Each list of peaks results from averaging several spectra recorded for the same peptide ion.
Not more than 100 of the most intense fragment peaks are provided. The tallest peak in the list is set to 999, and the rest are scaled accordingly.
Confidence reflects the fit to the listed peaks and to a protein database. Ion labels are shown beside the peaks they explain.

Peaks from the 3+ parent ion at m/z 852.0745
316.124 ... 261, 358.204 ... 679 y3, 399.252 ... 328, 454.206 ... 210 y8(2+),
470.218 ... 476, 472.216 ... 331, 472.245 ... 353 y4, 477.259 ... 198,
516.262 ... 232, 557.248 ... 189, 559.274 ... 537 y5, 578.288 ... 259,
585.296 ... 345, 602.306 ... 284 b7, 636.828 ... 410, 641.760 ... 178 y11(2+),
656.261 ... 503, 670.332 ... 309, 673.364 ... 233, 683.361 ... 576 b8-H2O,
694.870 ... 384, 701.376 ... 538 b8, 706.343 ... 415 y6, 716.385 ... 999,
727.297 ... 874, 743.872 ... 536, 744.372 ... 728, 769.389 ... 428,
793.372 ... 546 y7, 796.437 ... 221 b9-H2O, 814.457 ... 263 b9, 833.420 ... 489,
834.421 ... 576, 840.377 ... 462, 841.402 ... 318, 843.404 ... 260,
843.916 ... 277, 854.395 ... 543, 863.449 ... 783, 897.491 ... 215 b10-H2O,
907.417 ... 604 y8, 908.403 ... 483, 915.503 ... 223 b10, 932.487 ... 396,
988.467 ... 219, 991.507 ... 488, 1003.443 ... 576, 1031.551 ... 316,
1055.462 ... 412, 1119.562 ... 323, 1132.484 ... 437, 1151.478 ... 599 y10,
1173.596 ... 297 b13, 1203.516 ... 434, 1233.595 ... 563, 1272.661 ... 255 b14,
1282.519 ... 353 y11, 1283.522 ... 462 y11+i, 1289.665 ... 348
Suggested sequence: ALGSTATVLTSGNVMDENSFSNPNK, very strong, 99%
Cleavages seen: 13 of 24

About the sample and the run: The sample material stems from Zea mays. Fragmentation | CID.